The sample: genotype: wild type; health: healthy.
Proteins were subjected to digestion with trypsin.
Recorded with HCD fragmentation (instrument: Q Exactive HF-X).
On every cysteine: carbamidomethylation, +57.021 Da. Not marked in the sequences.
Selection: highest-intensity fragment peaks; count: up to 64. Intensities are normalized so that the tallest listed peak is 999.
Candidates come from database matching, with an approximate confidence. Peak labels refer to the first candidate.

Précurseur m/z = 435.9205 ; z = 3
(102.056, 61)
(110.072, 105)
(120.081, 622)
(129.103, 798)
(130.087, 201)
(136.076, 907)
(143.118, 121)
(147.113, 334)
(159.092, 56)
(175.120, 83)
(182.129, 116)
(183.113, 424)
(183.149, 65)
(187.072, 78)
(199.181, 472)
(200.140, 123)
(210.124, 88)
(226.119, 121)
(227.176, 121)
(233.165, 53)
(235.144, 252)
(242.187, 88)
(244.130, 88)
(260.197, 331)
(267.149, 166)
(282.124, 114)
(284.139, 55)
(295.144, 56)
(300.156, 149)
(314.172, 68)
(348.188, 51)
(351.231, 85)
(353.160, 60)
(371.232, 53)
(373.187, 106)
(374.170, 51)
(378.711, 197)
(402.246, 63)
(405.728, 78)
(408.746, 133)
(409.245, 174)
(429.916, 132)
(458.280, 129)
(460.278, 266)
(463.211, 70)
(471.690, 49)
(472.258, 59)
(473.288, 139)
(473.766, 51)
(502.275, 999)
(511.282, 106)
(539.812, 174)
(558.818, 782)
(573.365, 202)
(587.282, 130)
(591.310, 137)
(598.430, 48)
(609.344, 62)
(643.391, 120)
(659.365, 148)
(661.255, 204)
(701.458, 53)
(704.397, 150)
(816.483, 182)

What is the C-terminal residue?
Lysine (K).

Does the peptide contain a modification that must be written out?
No reportable modification.

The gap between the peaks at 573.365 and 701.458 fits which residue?
The residue matching the gap of 128.093 is lysine (K), residue mass 128.095.

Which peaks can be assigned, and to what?
ion	m/z
y1	147.113
y2	260.197
y4	460.278
y5	573.365
y6	701.458
y6++	351.231
y7	816.483
y7++	408.746
y8++	458.280
y9++	539.812
y1-H2O	129.103
y1-NH3	130.087
y2-H2O	242.187
y3-H2O	371.232
b2-H2O	210.124
b3-H2O	373.187
b3-NH3	374.170
b4-H2O	472.258
b5-H2O	587.282
a2	200.140
parent-H2O+++	429.916
internal-LAE	314.172
imm. E	102.056
imm. Y	136.076

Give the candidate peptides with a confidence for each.
1. QVYVDKLAELK | 0.99

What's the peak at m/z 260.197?
Ion y2 is the peak at m/z 260.197: the last 2 residues (LK), charge 1+.